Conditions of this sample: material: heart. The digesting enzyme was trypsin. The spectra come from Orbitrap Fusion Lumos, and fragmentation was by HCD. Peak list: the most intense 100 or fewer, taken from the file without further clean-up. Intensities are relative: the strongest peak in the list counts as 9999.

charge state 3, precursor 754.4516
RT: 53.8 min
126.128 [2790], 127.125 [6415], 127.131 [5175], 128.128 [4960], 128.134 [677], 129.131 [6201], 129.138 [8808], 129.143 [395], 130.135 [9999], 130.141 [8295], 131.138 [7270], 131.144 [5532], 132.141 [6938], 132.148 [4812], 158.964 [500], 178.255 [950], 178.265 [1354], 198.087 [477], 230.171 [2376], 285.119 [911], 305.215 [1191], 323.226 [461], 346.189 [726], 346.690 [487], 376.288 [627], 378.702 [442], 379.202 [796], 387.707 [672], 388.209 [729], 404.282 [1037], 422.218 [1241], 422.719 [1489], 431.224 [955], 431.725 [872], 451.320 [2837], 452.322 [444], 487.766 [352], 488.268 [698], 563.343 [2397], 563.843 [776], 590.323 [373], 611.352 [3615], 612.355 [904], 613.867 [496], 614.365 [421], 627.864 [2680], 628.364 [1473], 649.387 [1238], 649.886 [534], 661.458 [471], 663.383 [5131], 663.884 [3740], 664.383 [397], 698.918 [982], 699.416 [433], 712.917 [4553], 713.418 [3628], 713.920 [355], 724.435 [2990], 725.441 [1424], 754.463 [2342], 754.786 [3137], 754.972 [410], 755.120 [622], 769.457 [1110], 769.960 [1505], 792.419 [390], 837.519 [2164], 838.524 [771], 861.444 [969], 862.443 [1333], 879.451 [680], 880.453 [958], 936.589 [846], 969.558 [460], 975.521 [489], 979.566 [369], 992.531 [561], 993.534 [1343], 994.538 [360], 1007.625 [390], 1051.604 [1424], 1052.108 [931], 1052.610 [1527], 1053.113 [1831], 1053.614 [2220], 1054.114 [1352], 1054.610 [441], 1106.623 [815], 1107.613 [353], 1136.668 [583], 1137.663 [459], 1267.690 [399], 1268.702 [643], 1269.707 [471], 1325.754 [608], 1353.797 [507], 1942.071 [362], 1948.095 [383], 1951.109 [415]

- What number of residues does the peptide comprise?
  Number of residues: 12.

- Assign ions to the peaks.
  451.320 y1 +K(tmtpro), 611.352 y2 +C(cam), 724.435 y3 +L, 837.519 y4 +I, 936.589 y5 +V, 1007.625 y6 +A, 1136.668 y7 +E, 404.282 b1 +(tmtpro)-V, 563.343 b5²⁺, 627.864 b6²⁺ +E, 1325.754 b7 +A, 663.383 b7²⁺, 712.917 b8²⁺ +V, 769.457 b9²⁺ +I, 376.288 a1, 305.215 whole tag, 126.128 tag reporter, 127.125 tag reporter, 127.131 tag reporter, 128.128 tag reporter, 128.134 tag reporter, 129.131 tag reporter, 129.138 tag reporter, 129.143 tag reporter, 130.135 tag reporter, 130.141 tag reporter, 131.138 tag reporter, 131.144 tag reporter, 132.141 tag reporter, 132.148 tag reporter, 452.322 y1 13C, 563.843 b5²⁺ 13C, 612.355 y2 13C, 628.364 b6²⁺ 13C, 663.884 b7²⁺ 13C, 664.383 b7²⁺ 13C2, 713.418 b8²⁺ 13C, 713.920 b8²⁺ 13C2, 725.441 y3 13C, 769.960 b9²⁺ 13C, 838.524 y4 13C, 1137.663 y7 13C

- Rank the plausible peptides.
  - (tmtpro)-VK(tmtpro)SSDEAVILC(cam)K(tmtpro), firm

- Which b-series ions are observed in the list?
  b1, b5, b6, b7, b8 and b9.

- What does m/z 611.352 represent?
  Peak at m/z 611.352, assigned y2: the last 2 residues (CK), charge 1+.

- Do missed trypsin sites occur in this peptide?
  1 skipped, after K2.